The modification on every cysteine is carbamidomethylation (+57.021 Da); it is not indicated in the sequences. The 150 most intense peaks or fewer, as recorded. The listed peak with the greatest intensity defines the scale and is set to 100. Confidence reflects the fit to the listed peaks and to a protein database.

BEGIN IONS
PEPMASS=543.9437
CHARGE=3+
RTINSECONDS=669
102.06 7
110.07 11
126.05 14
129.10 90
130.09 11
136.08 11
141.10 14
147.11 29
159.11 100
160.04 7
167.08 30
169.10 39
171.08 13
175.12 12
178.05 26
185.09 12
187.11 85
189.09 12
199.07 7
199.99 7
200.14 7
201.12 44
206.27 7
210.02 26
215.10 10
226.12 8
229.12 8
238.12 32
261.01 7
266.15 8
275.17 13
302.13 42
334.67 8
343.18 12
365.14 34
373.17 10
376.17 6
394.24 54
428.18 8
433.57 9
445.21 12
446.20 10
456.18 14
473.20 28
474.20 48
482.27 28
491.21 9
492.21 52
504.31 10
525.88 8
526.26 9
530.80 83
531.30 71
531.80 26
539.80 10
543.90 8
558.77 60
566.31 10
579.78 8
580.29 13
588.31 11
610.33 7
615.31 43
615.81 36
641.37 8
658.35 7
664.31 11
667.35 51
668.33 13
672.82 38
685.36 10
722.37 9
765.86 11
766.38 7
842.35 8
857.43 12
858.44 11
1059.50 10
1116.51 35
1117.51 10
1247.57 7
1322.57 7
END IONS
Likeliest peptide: VSVDLGSDSEHTKQK - strong, 90%
PTMs: none; Theoretical neutral mass: 1628.8006 Da; Precursor mass error: +5.3 ppm; Intensity explained: 42%; Bonds covered: 12 of 14; Observed mass: 1628.809 Da; Order not fixed by the main ion series: S9-E10, T12-K13
Explained peaks:
a2	159.11
y1-H2O	129.10
b2	187.11
y10^2	558.77
y11^2	615.31
int SVD	302.13
b2-H2O	169.10
y12^2	672.82
y11^2+i	615.81
y10	1116.51
y1	147.11
y2	275.17
y7	857.43
y14^2	765.86
imm. H	110.07
y12-NH3^2	664.31
y1-NH3	130.09
y7+i	858.44
y9	1059.50
int DLGS	373.17
y10+i	1117.51
y4	504.31
y13^2	722.37
y5	641.37
b7	658.35
imm. E	102.06

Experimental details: The sample is from Homo sapiens. Conditions of this sample: material: ejaculated spermatozoa. Protein digestion was performed with trypsin. Peptides were fragmented with HCD.